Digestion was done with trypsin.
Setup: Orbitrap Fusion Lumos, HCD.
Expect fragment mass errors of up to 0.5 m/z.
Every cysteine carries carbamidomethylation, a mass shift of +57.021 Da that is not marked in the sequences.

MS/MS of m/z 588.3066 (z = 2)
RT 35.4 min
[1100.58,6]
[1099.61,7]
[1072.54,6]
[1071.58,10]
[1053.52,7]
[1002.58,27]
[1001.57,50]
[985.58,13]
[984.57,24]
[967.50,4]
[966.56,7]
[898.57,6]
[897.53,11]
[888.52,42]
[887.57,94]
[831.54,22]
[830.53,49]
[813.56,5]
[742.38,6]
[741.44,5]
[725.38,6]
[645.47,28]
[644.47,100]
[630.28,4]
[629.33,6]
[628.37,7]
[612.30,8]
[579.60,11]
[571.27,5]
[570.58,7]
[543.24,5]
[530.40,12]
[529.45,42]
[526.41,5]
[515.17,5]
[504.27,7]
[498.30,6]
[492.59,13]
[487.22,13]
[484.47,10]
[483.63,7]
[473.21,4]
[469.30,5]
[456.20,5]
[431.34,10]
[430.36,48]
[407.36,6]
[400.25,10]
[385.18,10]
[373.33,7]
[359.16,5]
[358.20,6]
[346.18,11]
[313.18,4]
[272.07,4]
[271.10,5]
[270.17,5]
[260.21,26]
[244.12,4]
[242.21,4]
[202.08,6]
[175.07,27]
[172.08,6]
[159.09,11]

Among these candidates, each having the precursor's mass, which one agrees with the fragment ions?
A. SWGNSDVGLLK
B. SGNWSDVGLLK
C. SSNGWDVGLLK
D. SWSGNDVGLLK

Answer: C

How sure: secure, 99%
Peaks accounted for:
159.09	W immonium
175.07	b2
242.21	y2-H2O
260.21	y2
271.10	b3-H2O
346.18	b4
373.33	y3
430.36	y4
431.34	y4 13C
504.27	a5
515.17	b5-NH3
529.45	y5
530.40	y5 13C
579.60	precursor-H2O²⁺
644.47	y6
645.47	y6 13C
813.56	y7-NH3
830.53	y7
831.54	y7 13C
887.57	y8
888.52	y8 13C
984.57	y9-NH3
985.58	y9-NH3 13C
1001.57	y9
1002.58	y9 13C
1071.58	y10-NH3
1072.54	y10-NH3 13C